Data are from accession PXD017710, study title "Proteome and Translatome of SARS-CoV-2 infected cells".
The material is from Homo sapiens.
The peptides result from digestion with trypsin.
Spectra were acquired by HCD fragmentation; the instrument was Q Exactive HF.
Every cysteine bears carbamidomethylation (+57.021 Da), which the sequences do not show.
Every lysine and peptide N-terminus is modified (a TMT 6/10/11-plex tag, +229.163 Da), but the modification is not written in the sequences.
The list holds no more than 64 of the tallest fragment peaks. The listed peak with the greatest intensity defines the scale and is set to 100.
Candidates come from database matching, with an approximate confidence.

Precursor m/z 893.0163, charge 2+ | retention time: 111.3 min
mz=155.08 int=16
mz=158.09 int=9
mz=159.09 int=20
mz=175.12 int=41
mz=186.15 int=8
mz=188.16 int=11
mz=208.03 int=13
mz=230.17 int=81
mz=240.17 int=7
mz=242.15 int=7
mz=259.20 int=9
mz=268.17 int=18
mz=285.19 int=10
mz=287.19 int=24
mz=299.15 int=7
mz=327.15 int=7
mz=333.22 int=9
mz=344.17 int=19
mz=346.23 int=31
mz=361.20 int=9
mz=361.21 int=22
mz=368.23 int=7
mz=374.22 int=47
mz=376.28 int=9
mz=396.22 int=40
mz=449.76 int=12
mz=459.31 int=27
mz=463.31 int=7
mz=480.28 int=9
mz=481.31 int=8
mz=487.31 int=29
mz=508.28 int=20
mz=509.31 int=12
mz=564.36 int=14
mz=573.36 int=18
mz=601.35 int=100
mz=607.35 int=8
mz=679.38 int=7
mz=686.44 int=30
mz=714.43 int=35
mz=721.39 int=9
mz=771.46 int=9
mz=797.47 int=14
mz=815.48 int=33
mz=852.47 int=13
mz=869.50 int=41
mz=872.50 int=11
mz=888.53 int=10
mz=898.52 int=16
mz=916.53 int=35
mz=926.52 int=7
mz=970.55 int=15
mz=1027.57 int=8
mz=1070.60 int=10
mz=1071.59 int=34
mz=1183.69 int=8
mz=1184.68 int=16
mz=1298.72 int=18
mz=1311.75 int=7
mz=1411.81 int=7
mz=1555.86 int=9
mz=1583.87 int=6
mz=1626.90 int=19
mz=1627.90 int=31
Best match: GSLNITTPGLQIWR (prob. 99%)
Modifications: only the fixed ones
Molecular formula: C78[13C]4H134N21[15N]O22
Precursor mass error: +1.8 ppm
Matched intensity: 75%
Bonds covered: 12 of 13
From protein: Villin-1 (VIL1, P09327)
Position in protein: 10-23
Species: Homo sapiens
Order not shown by the fragments: P8-G9
What each peak is:
  175.12 y1
  361.20 y2
  869.50 y7
  970.55 y8
  1071.59 y9
  1184.68 y10
  1298.72 y11
  1411.81 y12
  287.19 b1
  374.22 b2
  487.31 b3
  601.35 b4
  714.43 b5
  815.48 b6
  916.53 b7
  1070.60 b9
  1183.69 b10
  1311.75 b11
  158.09 y1-NH3
  344.17 y2-NH3
  852.47 y7-NH3
  797.47 b6-H2O
  898.52 b7-H2O
  259.20 a1
  346.23 a2
  459.31 a3
  573.36 a4
  686.44 a5
  888.53 a7
  155.08 internal PG
  242.15 internal LQ
  268.17 internal PGL
  396.22 internal PGLQ
  509.31 internal PGLQI
  159.09 Imm-W
  230.17 whole tag
Apparently also in the isolation window: MFVGGLSWDTSK/2 at m/z 893.49, with y1 376.28, y2 463.31, b2 508.28, y3 564.36, b3 607.35, y4 679.38, b5 721.39